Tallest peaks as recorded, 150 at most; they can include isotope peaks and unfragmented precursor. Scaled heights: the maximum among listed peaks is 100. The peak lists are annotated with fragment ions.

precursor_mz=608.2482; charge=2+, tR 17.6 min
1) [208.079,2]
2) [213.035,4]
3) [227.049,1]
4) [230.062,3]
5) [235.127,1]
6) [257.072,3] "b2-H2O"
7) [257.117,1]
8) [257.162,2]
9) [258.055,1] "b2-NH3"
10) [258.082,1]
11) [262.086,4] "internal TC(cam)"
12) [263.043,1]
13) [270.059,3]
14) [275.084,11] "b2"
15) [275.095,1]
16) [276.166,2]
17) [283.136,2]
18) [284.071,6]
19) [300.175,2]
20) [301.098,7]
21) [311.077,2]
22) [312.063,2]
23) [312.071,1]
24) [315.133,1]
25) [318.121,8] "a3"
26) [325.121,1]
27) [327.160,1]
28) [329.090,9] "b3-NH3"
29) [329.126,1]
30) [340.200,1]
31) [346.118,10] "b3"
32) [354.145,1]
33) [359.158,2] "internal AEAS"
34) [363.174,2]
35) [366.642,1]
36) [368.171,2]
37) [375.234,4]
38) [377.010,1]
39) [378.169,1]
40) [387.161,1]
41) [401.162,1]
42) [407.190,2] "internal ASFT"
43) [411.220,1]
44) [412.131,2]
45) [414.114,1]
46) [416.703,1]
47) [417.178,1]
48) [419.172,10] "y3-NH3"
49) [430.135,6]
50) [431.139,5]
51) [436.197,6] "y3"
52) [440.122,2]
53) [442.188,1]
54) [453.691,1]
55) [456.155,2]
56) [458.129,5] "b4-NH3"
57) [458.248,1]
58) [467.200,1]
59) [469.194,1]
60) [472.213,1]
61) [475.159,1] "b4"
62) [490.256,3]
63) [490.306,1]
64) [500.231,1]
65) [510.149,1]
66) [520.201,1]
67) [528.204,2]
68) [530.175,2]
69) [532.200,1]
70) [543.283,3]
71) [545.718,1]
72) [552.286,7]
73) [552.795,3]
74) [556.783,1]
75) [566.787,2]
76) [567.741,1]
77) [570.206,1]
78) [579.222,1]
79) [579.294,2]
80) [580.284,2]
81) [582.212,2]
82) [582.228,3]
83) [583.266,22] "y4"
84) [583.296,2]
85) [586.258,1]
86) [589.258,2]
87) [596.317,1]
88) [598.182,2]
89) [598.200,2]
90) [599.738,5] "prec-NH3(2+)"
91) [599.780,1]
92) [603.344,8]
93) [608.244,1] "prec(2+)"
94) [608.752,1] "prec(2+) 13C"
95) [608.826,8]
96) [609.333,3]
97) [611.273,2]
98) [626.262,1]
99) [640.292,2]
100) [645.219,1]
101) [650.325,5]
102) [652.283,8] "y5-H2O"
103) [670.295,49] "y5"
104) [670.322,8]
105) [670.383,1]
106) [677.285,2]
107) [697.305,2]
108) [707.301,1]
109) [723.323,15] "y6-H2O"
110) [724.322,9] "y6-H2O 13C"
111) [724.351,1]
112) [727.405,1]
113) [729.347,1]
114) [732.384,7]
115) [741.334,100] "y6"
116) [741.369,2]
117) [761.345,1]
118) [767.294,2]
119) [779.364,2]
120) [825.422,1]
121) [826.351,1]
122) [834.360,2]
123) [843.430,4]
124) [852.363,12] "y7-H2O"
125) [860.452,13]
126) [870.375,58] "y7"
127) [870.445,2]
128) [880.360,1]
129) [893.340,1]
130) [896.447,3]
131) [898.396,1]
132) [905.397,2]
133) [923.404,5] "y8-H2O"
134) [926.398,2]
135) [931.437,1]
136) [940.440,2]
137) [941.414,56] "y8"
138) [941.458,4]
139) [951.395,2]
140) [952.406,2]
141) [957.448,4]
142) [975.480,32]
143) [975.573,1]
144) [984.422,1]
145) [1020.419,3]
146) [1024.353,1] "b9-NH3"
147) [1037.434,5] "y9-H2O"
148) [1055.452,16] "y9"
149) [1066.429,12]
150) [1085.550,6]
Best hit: C(cam)NAEASFTC(cam)R
How sure: 0.99
Runners-up: none
Mods: carbamidomethylation on C1 and carbamidomethylation on C9
Formula: C47H74N16O18S2
Monoisotopic mass: 1214.4808 Da
Mass error: +0.8 ppm
Explained intensity: 58%
Backbone bonds with an ion: 7 of 9
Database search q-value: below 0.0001
Stretches of unproven order: T8-R10
Probable co-eluting peptide: IKDQEIDVTR, charge 2, m/z 608.83; its peaks: 276.166: y2; 375.234: y3; 603.344: y5; 732.384: y6; 860.452: y7; 975.480: y8

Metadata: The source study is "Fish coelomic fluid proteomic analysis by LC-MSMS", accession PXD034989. Proteins were proteolysed with trypsin. Data were collected on timsTOF Pro.